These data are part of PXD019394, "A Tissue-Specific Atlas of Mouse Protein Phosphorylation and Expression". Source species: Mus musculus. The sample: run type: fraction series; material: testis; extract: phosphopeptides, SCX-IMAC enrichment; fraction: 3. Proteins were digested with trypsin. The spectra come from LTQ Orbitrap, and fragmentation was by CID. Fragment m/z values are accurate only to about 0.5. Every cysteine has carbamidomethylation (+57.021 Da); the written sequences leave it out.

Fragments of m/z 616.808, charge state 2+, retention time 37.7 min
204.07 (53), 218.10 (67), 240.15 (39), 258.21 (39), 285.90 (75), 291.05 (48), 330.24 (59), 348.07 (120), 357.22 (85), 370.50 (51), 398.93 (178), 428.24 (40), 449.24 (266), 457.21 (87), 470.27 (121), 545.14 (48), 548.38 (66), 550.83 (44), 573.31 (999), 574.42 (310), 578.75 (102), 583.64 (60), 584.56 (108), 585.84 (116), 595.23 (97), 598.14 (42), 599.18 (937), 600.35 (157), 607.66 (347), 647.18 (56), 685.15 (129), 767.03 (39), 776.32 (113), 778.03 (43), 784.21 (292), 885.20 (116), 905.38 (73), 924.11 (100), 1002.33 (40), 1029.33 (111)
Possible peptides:
  (+43.01)-GLNEEVVTGSGK 0.85
  something else 0.15
Molecular formula: C50H85N15O21
Intensity explained: 34%
Bond coverage: 8 of 11
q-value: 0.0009
Source protein: ATP-dependent RNA helicase DDX4 (Ddx4, Q61496)
Taxon: Mus musculus
Identified fragments: y2 = 204.07, y3 = 291.05, y4 = 348.07, y5 = 449.24, y6 = 548.38, y7 = 647.18, y8 = 776.32, y9 = 905.38, b4 = 457.21, b6 = 685.15, b7 = 784.21, b8 = 885.20, b10 = 1029.33, y4-H2O = 330.24, y10-NH3 = 1002.33, p-H2O++ = 607.66